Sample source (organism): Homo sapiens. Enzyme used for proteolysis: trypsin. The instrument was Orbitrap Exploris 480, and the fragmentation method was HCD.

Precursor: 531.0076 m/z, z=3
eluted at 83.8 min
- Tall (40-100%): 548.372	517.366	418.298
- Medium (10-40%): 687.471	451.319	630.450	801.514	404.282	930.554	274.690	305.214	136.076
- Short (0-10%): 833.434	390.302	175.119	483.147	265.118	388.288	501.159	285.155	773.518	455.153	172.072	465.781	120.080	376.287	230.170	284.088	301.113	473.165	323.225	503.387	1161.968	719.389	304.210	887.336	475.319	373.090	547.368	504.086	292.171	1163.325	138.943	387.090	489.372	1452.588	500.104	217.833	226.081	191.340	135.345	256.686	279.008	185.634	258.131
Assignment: (+304.21)-VILGNELPK(+304.21) (99%)
Modifications: a TMTpro tag on the N-terminus and a TMTpro tag on K9
Elemental formula: C61[13C]14H129N13[15N]4O19
Mass error: +0.5 ppm
Backbone bonds with an ion: 8 of 8
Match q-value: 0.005
Protein: Proteasome subunit beta type-9 (PSMB9, P28065)
Protein positions: 207-215
Organism: Homo sapiens
Measured neutral mass: 1590.001 Da
Order not shown by the fragments: none
Ion assignments: [(548.372, "y2"), (517.366, "b2"), (687.471, "b4"), (451.319, "y1"), (630.450, "b3"), (801.514, "b5"), (404.282, "b1"), (930.554, "b6"), (274.690, "y2 2+"), (305.214, "cleaved tag"), (285.155, "internal LGN"), (773.518, "a5"), (172.072, "internal GN"), (376.287, "a1"), (301.113, "internal GNE"), (489.372, "a2")]